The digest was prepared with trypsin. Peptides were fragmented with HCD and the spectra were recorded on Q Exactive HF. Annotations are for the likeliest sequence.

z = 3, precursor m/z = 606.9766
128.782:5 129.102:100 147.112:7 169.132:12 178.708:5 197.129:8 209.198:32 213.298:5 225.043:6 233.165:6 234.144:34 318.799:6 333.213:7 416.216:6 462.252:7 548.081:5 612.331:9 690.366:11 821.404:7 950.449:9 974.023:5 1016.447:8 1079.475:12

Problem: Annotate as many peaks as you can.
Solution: 129.102 (y1-H2O), 147.112 (y1), 234.144 (y2), 333.213 (y3), 416.216 (b4), 462.252 (y4), 612.331 (b6), 690.366 (y6), 821.404 (y7), 950.449 (y8), 1079.475 (y9)

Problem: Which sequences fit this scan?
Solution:
1. KAESPVKEEMVEEVSK (prob. 0.99)

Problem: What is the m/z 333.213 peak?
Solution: Ion: y3. m/z: 333.213. Corresponds to the last 3 residues (VSK), charge 1+.

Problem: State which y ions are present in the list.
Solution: y1, y2, y3, y4, y6, y7, y8 and y9.

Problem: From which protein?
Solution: Neurofilament medium polypeptide (NEFM, A0ABI7YX24), residues 680 to 695.

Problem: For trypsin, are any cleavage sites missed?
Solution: Missed cleavages: 2; C-terminal to K1 and K7.